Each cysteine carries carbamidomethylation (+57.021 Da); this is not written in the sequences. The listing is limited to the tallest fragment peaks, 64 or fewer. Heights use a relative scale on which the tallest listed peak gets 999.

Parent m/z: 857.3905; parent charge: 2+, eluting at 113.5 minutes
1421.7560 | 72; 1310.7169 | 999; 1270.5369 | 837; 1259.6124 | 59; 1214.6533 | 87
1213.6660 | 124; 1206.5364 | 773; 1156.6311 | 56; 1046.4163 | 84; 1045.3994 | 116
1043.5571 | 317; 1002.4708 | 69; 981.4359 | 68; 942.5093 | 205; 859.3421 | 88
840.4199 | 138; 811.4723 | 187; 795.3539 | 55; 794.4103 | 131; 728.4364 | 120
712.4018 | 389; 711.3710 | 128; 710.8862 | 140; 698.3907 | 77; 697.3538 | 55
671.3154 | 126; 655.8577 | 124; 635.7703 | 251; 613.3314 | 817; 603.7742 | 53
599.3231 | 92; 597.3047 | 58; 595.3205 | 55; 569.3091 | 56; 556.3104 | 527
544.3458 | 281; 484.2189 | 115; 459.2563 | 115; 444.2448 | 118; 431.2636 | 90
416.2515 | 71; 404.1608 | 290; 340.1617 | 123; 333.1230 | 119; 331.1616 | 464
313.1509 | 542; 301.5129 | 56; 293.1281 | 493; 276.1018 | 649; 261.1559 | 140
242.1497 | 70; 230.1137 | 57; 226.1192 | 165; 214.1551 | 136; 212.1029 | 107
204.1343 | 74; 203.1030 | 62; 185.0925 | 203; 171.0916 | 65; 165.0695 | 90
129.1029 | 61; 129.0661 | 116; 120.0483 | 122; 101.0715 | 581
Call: TTQIPQWCVDYM[Oxidation]R
Assignment confidence: 90%
Mods: oxidation on M12 | Theoretical neutral mass: 1712.7651 Da | Share of listed intensity explained: 31% | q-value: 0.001
Explained peaks:
1421.7560 | 72 ?; 1310.7169 | 999 ?; 1270.5369 | 837 y9; 1259.6124 | 59 ?; 1214.6533 | 87 ?
1213.6660 | 124 ?; 1206.5364 | 773 y9-CH4SO; 1156.6311 | 56 ?; 1046.4163 | 84 ?; 1045.3994 | 116 ?
1043.5571 | 317 ?; 1002.4708 | 69 ?; 981.4359 | 68 ?; 942.5093 | 205 ?; 859.3421 | 88 y6
840.4199 | 138 ?; 811.4723 | 187 ?; 795.3539 | 55 ?; 794.4103 | 131 ?; 728.4364 | 120 ?
712.4018 | 389 ?; 711.3710 | 128 ?; 710.8862 | 140 ?; 698.3907 | 77 ?; 697.3538 | 55 ?
671.3154 | 126 ?; 655.8577 | 124 ?; 635.7703 | 251 y9^2; 613.3314 | 817 ?; 603.7742 | 53 y9-CH4SO^2
599.3231 | 92 ?; 597.3047 | 58 ?; 595.3205 | 55 ?; 569.3091 | 56 ?; 556.3104 | 527 ?
544.3458 | 281 ?; 484.2189 | 115 ?; 459.2563 | 115 ?; 444.2448 | 118 b4; 431.2636 | 90 ?
416.2515 | 71 a4; 404.1608 | 290 ?; 340.1617 | 123 ?; 333.1230 | 119 ?; 331.1616 | 464 b3
313.1509 | 542 b3-H2O; 301.5129 | 56 ?; 293.1281 | 493 ?; 276.1018 | 649 ?; 261.1559 | 140 ?
242.1497 | 70 ?; 230.1137 | 57 ?; 226.1192 | 165 ?; 214.1551 | 136 ?; 212.1029 | 107 ?
204.1343 | 74 ?; 203.1030 | 62 b2; 185.0925 | 203 b2-H2O; 171.0916 | 65 ?; 165.0695 | 90 ?
129.1029 | 61 ?; 129.0661 | 116 ?; 120.0483 | 122 ?; 101.0715 | 581 Imm-Q

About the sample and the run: The sample: organism: Gallus gallus; fraction: high-pH fraction 7. Protease: trypsin. Recorded with HCD fragmentation (instrument: Q Exactive).